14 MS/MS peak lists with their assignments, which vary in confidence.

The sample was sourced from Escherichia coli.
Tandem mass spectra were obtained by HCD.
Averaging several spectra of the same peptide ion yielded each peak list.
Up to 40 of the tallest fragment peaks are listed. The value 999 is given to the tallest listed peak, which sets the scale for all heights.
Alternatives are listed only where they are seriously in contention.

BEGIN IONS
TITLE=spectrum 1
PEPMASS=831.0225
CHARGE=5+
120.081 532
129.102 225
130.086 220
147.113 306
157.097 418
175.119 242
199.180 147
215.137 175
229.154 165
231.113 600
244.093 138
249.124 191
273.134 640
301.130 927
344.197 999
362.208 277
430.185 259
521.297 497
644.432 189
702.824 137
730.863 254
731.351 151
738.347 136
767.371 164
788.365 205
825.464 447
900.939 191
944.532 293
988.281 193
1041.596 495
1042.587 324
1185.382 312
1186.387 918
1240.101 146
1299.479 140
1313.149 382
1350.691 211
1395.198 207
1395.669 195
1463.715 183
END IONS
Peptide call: HYFGIN[Deamidated]WDRDVATPEIADIRNVVAGDPSPDGQGTLLIK (confidence 0.50); HYFGINWDRDVATPEIADIRN[Deamidated]VVAGDPSPDGQGTLLIK (confidence 0.10); anything else (confidence 0.40)
Peak annotations (top candidate):
120.081: imm(F)
129.102: y1-H2O+
130.086: y1-NH3+
147.113: y1+
215.137: int. TL
244.093: int. AGD
273.134: a2+
301.130: b2+
430.185: b3-H2O+
521.297: y10++
644.432: y6+
702.824: b11++
738.347: b12++
944.532: y9+
1041.596: y10+
1042.587: y10+ isotope
1463.715: b26++

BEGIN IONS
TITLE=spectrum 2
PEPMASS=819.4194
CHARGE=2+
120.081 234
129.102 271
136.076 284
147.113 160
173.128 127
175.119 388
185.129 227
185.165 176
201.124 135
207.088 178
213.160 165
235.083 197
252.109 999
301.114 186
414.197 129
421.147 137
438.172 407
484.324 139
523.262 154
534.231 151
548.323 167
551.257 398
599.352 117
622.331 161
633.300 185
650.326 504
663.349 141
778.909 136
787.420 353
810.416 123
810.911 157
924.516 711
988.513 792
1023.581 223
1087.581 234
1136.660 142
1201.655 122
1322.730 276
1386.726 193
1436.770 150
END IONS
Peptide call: HNGEIVPLDDIM[Oxidation]LR (confidence 0.99)
Protein: Magnesium-transporting ATPase, P-type 1 (mgtA, P0ABB8) | Species: Escherichia coli
Peak annotations:
175.119: y1+
185.165: int. IV-CO
213.160: int. IV
235.083: b2-NH3+
252.109: b2+
301.114: int. NGE
414.197: int. NGEI
421.147: b4-NH3+
438.172: b4+
484.324: y4-CH4SO+
523.262: a5+
534.231: b5-NH3+
548.323: y4+
551.257: b5+
599.352: y5-CH4SO+
622.331: a6+
633.300: b6-NH3+
650.326: b6+
663.349: y5+
787.420: prec-CH4SO++
810.416: prec-H2O++
810.911: prec-NH3++
924.516: y8-CH4SO+
988.513: y8+
1023.581: y9-CH4SO+
1087.581: y9+
1136.660: y10-CH4SO+
1322.730: y12-CH4SO+
1386.726: y12+
1436.770: y13-CH4SO+

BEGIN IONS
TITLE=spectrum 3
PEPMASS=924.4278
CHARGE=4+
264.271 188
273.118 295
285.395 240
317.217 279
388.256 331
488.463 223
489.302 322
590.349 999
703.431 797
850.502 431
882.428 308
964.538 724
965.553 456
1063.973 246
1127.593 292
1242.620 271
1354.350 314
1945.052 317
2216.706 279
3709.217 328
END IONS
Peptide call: GNTSLYDHNNNTSDYSKNGAGIEN[Deamidated]YNFITTAGLK (confidence 0.50); GNTSLYDHNNNTSDYSKN[Deamidated]GAGIENYNFITTAGLK (confidence 0.20); anything else (confidence 0.30)
Peak annotations (top candidate):
273.118: b3+
317.217: y3+
388.256: y4+
489.302: y5+
590.349: y6+
703.431: y7+
850.502: y8+
964.538: y9+
965.553: y9+ isotope
1127.593: y10+
1242.620: y11+

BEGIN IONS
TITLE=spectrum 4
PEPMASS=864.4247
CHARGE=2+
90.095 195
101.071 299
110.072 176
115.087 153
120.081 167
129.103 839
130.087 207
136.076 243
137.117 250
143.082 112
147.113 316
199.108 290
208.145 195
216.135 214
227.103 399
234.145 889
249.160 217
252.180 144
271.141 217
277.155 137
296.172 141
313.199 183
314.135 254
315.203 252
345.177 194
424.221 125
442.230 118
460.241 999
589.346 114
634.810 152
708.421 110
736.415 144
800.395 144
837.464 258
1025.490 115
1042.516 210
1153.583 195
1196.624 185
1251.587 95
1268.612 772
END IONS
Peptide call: GVRYLFEC[Carbamidomethyl]KDPESK (confidence 0.99)
Protein: Metal-binding protein ZinT (zinT, P76344) | Species: Escherichia coli
Peak annotations:
120.081: imm(F)
129.103: a2+
130.087: y1-NH3+
136.076: imm(Y)
147.113: y1+
199.108: int. PE-CO
216.135: y2-H2O+
227.103: int. PE
234.145: y2+
249.160: int. YL-CO
277.155: int. YL
296.172: b3-NH3+
313.199: b3+
314.135: int. PES
345.177: y3-H2O+
424.221: int. YLF
442.230: y4-H2O+
460.241: y4+
589.346: b5+
634.810: b10++
708.421: a6+
736.415: b6+
1025.490: b8+
1153.583: b9+
1251.587: b10-NH3+
1268.612: b10+

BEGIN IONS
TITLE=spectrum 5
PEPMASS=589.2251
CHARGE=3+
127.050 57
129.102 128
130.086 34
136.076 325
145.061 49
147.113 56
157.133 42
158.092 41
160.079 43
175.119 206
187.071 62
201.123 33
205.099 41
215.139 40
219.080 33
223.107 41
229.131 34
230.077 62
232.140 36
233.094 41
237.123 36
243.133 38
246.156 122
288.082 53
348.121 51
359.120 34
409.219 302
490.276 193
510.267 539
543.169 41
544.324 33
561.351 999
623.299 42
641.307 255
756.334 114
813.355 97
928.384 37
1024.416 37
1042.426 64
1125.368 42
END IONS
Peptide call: GN[Deamidated]GEN[Deamidated]SYGGN[Deamidated]GDMTYAR (confidence 0.99)
Protein: Outer membrane porin F (ompF, P02931) | Species: Escherichia coli
Peak annotations:
136.076: imm(Y)
145.061: a2+
158.092: y1-NH3+
175.119: y1+
187.071: int. GE
205.099: int. MT-CO
229.131: y2-NH3+
230.077: b3+
233.094: int. MT
246.156: y2+
288.082: int. N[Deamidated]GD
348.121: int. DMT
359.120: b4+
409.219: y3+
510.267: y4+
543.169: b6-H2O+
623.299: y5-H2O+
641.307: y5+
756.334: y6+
813.355: y7+
928.384: y8+
1024.416: y10-H2O+
1042.426: y10+
1125.368: b12+

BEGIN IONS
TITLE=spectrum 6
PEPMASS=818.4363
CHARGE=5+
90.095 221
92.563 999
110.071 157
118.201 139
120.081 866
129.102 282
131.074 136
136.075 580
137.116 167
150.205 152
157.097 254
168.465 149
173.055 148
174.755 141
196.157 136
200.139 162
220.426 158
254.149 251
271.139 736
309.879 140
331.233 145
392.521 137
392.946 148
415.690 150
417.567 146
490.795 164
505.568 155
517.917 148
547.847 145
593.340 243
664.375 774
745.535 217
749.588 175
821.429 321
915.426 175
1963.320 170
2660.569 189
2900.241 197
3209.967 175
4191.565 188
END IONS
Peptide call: GVNLPGVSIALPALAEKDKQDLIFGCEQGVDFVAASFIR (confidence 0.60); anything else (confidence 0.40)
Peak annotations:
120.081: imm(F)
129.102: a2+
157.097: b2+
254.149: int. PGV
271.139: b3+
593.340: y5+
664.375: y6+

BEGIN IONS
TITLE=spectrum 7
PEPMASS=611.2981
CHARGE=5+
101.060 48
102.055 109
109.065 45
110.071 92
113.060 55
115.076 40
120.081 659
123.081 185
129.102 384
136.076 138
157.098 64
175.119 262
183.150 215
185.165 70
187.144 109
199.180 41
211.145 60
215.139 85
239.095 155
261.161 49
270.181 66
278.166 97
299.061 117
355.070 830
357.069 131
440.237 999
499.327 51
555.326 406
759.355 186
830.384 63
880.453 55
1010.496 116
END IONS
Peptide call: GVIVAMTLEEAEAAVHDMLAGNAFGDAGHR (confidence 0.60); anything else (confidence 0.40)
Peak annotations:
102.055: imm(E)
110.071: imm(H)
120.081: imm(F)
129.102: a2+
157.098: b2+
175.119: y1+
187.144: int. TL-CO
215.139: int. TL
270.181: b3+
440.237: y4+
759.355: y7+
830.384: y8+

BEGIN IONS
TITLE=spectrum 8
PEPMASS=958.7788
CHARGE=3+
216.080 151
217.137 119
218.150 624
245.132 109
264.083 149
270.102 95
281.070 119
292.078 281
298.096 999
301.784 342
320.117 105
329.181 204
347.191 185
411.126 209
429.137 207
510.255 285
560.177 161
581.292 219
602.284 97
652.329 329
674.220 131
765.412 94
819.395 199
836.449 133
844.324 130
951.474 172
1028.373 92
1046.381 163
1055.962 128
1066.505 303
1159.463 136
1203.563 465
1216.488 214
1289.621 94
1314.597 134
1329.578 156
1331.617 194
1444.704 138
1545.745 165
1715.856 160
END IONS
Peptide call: HC[Carbamidomethyl]MMNGLDSIGLTLQHDDAIAAYEAK (confidence 0.99)
Protein: 3-isopropylmalate dehydratase small subunit (leuD, P30126) | Species: Escherichia coli
Peak annotations:
218.150: y2+
264.083: int. C[Carbamidomethyl]M-CO
270.102: a2+
292.078: int. C[Carbamidomethyl]M
298.096: b2+
329.181: y3-H2O+
347.191: y3+
411.126: b3-H2O+
429.137: b3+
510.255: y4+
560.177: b4+
581.292: y5+
602.284: y11++
652.329: y6+
674.220: b5+
765.412: y7+
836.449: y8+
844.324: b7+
951.474: y9+
1028.373: b9-H2O+
1046.381: b9+
1066.505: y10+
1159.463: b10+
1203.563: y11+
1216.488: b11+
1314.597: y12-NH3+
1329.578: b12+
1331.617: y12+
1444.704: y13+
1545.745: y14+
1715.856: y16+

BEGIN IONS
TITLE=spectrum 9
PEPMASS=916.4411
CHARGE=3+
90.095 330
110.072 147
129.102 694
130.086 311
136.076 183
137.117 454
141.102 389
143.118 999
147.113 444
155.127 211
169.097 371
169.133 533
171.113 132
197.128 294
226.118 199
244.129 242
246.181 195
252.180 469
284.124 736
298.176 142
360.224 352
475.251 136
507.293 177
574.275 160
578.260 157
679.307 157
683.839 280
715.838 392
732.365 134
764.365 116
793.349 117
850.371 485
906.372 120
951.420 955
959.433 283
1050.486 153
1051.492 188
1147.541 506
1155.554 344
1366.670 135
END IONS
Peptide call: GIPADKISARGM[Oxidation]GESNPVTGNTCDNVK (confidence 0.90)
Protein: Outer membrane protein A (ompA, P0A910) | Species: Escherichia coli
Peak annotations:
129.102: y1-H2O+
130.086: y1-NH3+
141.102: int. PA-CO
143.118: a2+
147.113: y1+
169.097: int. PA
169.133: int. PV-CO
171.113: b2+
197.128: int. PV
244.129: int. DK
246.181: y2+
284.124: int. PAD
298.176: int. PVT
360.224: y3+
475.251: y4+
574.275: y11++
578.260: y5+
679.307: y6+
793.349: y7+
850.371: y8+
951.420: y9+
1050.486: y10+
1051.492: y10+ isotope
1147.541: y11+

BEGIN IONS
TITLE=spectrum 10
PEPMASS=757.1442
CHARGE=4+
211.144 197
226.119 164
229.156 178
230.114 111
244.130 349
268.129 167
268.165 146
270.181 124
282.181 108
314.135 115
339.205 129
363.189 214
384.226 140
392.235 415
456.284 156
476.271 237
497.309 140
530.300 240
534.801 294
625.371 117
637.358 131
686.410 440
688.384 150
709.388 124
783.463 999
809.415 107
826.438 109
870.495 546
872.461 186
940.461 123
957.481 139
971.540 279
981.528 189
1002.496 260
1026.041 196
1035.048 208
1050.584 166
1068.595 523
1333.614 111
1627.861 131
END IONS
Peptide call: GVLNLQSNMPDTKPGLYEPTSPPIITDK (confidence 0.99)
Protein: Quinoprotein glucose dehydrogenase (gcd, P15877) | Species: Escherichia coli
Peak annotations:
211.144: int. PI
244.130: y2-H2O+
268.165: int. PGL
270.181: b3+
314.135: int. PDT
363.189: y3+
384.226: b4+
392.235: y7++
476.271: y4+
497.309: b5+
534.801: y10++
625.371: b6+
637.358: int. PPIITD
686.410: y6+
783.463: y7+
809.415: b8-NH3+
826.438: b8+
870.495: y8+
940.461: b9-NH3+
957.481: b9+
971.540: y9+
1026.041: y19-H2O++
1035.048: y19++
1050.584: y10-H2O+
1068.595: y10+
1627.861: y15+

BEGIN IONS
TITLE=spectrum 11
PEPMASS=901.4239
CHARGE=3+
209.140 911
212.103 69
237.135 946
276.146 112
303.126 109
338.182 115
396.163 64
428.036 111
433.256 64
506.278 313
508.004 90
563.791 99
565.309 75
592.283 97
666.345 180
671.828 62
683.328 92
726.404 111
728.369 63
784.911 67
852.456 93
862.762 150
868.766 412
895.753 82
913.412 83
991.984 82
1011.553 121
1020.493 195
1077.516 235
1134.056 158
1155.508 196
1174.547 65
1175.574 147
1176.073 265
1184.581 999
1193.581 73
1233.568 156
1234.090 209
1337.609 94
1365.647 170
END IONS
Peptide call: HVTLNGS[Phospho]EESIITDDERPFVAHR (confidence 0.60); HVTLNGSEES[Phospho]IITDDERPFVAHR (confidence 0.35)
Peak annotations (top candidate):
209.140: a2+
237.135: b2+
338.182: b3+
433.256: b4-H2O+
506.278: y8++
563.791: y9++
565.309: b5+
671.828: y11++
726.404: y6+
728.369: y12++
784.911: y13++
868.766: prec-H3PO4+++
895.753: prec-NH3+++
991.984: y17-H3PO4++
1011.553: y8+
1020.493: y18-H3PO4++
1077.516: y19-H3PO4++
1134.056: y20-H3PO4++
1184.581: y21-H3PO4++
1233.568: y21++
1234.090: y21++ isotope

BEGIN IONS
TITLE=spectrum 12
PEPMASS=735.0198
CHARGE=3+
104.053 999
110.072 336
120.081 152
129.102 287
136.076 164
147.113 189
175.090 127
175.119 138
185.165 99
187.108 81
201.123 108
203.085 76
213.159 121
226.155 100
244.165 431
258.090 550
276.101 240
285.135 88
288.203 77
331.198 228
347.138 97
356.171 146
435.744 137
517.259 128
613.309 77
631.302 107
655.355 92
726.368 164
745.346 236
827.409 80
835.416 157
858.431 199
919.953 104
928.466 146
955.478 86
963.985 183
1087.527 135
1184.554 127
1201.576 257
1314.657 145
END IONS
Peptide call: GSMASVAFHLN[Deamidated]TQLNNGESPK (confidence 0.99)
Protein: ADP-L-glycero-D-manno-heptose-6-epimerase (hldD, P67910) | Species: Escherichia coli
Peak annotations:
104.053: imm(M)
110.072: imm(H)
120.081: imm(F)
129.102: y1-H2O+
147.113: y1+
175.090: int. MA-CO
187.108: int. SV
203.085: int. MA
226.155: y2-H2O+
244.165: y2+
258.090: b3-H2O+
276.101: b3+
285.135: int. FH
331.198: y3+
347.138: b4+
356.171: int. AFH
517.259: y5+
631.302: y6+
745.346: y7+
858.431: y8+
919.953: y17-H2O++
955.478: y18-H2O++
1087.527: y10+
1184.554: y11-H2O+

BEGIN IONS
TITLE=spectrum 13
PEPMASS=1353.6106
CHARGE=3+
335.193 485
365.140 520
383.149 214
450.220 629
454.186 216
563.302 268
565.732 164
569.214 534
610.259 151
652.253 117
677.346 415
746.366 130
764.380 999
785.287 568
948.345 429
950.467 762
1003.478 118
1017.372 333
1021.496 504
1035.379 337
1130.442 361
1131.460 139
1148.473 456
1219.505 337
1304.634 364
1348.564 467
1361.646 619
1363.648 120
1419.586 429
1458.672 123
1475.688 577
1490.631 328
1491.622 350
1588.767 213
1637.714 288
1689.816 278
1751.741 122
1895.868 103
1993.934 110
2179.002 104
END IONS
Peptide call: HMNADTDYSIAEAAFN[Deamidated]KGETAMTINGPWAWSNIDTSK (confidence 0.95)
Protein: Maltose/maltodextrin-binding periplasmic protein (malE, P0AEX9) | Species: Escherichia coli
Peak annotations:
335.193: y3+
365.140: b3-H2O+
383.149: b3+
450.220: y4+
454.186: b4+
563.302: y5+
565.732: b10-H2O++
569.214: b5+
610.259: b11++
652.253: b6-H2O+
677.346: y6+
746.366: y7-H2O+
764.380: y7+
785.287: b7+
948.345: b8+
950.467: y8+
1003.478: y9-H2O+
1017.372: b9-H2O+
1021.496: y9+
1035.379: b9+
1130.442: b10-H2O+
1131.460: b10-NH3+
1148.473: b10+
1219.505: b11+
1304.634: y11+
1348.564: b12+
1361.646: y12+
1419.586: b13+
1458.672: y13-NH3+
1475.688: y13+
1490.631: b14+
1491.622: b14+ isotope
1588.767: y14+
1637.714: b15+
1689.816: y15+
1895.868: y35++
2179.002: y20+

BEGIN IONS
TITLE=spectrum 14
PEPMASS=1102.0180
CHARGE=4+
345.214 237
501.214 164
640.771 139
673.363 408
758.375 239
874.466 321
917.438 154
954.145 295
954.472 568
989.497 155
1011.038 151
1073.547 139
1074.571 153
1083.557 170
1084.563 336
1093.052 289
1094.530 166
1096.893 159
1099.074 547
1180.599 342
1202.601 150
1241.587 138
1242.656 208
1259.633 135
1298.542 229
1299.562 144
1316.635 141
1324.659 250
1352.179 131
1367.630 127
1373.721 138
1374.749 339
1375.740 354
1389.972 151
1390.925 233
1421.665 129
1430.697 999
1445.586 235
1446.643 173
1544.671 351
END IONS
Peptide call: HVAN[Deamidated]MENANSTEFVPDC[Carbamidomethyl]KYPVVALITEWRDEN[Deamidated]GNVEVR (confidence 0.20); HVANMENAN[Deamidated]STEFVPDC[Carbamidomethyl]KYPVVALITEWRDEN[Deamidated]GNVEVR (confidence 0.20); HVANMEN[Deamidated]ANSTEFVPDC[Carbamidomethyl]KYPVVALITEWRDEN[Deamidated]GNVEVR (confidence 0.15); anything else (confidence 0.45)
Peak annotations (top candidate):
501.214: int. PDC[Carbamidomethyl]K
673.363: y6+
917.438: y8+
954.145: y24+++
954.472: y24+++ isotope
1099.074: y19++
1180.599: y20++
1241.587: y32+++
1299.562: b12+
1324.659: y22++
1421.665: y24-H2O++
1430.697: y24++
1446.643: b13+